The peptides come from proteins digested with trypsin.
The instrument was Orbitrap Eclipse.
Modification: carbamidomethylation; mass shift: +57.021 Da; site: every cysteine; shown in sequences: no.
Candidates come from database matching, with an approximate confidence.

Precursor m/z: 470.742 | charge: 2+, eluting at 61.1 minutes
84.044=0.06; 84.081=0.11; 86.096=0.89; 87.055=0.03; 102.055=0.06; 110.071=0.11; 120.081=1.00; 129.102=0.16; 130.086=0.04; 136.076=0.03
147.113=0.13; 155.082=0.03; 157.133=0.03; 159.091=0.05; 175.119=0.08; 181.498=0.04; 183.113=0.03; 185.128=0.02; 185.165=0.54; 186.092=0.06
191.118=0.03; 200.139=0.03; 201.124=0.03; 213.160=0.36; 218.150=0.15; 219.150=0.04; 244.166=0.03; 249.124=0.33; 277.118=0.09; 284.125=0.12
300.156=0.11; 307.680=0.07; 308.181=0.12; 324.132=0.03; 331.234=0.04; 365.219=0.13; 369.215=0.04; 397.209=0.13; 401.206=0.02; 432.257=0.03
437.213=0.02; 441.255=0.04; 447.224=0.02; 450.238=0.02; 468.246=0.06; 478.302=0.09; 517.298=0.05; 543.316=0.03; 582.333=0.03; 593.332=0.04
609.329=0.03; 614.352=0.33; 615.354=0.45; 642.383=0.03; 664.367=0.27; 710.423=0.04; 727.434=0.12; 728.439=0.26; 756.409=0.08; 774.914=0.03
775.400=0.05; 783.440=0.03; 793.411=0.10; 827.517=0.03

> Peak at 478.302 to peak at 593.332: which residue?
It works out to 115.030, which fits aspartate (D) (residue mass 115.027).

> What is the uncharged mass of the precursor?
By the relation M = (m/z − 1.00728) × 2, M is 939.469 Da.

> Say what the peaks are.
84.044  E-H2O immonium
84.081  K-NH3 immonium
86.096  L/I immonium
102.055  E immonium
120.081  F immonium
129.102  y1-H2O+
130.086  y1-NH3+
147.113  y1+
200.139  y2-H2O+
201.124  y2-NH3+
218.150  y2+
249.124  a2+
277.118  b2+
300.156  int ADI
365.219  y3+
397.209  y7++
447.224  int ADIF
478.302  y4+
593.332  y5+
664.367  y6+
775.400  y7-H2O+
793.411  y7+

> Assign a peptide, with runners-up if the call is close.
FEADIFAK
ID confidence: 0.99
Likely also present: LVLPGELAK [z=2] - b2+ 213.160, y3+ 331.234, y5+ 517.298, y6+ 614.352, y7+ 727.434